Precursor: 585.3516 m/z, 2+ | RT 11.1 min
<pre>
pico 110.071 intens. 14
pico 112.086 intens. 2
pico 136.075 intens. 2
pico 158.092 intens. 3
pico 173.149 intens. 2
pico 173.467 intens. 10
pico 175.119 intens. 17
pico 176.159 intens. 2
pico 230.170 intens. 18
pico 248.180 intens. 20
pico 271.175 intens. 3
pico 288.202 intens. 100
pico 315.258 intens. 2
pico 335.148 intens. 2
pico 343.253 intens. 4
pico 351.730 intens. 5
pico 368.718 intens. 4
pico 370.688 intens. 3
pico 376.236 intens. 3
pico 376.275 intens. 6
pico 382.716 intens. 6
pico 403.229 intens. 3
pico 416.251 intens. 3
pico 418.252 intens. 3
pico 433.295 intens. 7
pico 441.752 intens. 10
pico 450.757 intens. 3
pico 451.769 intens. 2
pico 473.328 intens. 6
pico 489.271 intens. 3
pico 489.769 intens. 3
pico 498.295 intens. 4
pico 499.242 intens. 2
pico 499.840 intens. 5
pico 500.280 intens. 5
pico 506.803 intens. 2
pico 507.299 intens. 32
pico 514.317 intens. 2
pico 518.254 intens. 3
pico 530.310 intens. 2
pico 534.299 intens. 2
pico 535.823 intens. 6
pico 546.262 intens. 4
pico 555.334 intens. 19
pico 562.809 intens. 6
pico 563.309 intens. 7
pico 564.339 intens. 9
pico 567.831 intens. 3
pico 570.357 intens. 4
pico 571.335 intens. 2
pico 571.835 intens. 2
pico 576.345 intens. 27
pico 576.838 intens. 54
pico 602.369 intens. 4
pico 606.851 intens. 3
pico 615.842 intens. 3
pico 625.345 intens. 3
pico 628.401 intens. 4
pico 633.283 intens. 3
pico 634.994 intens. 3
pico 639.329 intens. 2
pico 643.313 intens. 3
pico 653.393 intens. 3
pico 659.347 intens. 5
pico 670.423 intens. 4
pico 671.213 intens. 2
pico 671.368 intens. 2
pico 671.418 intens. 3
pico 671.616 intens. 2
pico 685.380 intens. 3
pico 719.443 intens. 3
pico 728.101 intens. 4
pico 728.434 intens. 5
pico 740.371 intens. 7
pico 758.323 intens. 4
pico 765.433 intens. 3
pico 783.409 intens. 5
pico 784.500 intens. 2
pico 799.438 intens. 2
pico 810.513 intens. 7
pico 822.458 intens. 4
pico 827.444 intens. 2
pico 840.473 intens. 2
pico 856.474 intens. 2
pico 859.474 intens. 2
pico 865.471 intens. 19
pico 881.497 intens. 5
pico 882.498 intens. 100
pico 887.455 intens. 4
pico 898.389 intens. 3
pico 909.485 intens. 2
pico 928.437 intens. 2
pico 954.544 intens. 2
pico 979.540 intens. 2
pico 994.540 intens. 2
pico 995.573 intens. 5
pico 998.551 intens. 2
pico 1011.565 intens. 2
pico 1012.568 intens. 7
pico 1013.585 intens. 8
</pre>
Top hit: [TMT6plex]-LGNRPDLR (fairly confident, 95%)
PTMs: a TMT 6/10/11-plex tag on the N-terminus; Molecular formula: C47[13C]4H89N16[15N]O14; Theoretical neutral mass: 1168.6879 Da; Mass error: +0.6 ppm; Intensity explained: 52%; Cleavages seen: 6 of 7; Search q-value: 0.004; Measured neutral mass: 1168.689 Da; Residues whose order the peaks leave open: G2-N3
Ions assigned:
175.119	y1 +R
288.202	y2 +L
403.229	y3 +D
500.280	y4 +P
827.444	y7 +GNR
343.253	b1 +[TMT6plex]-L
514.317	b3 +GN
670.423	b4 +R
882.498	b6 +PD
441.752	b6^2
995.573	b7 +L
498.295	b7^2
158.092	y1-17
271.175	y2-17
653.393	b4-17
865.471	b6-17
315.258	a1
576.345	parent-18^2
576.838	parent-17^2
112.086	immonium R-17
230.170	intact tag

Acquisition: Source organism: Thermochaetoides thermophila. Sample details: strain: CGMCC 3.17990; material: mycelium; medium: CCM medium; time: 3 days growth; temperature: 30, 50 and 55 °C mixed in one TMT set; fraction: 1. Proteolysis: trypsin. Acquisition: HCD on Q Exactive Plus.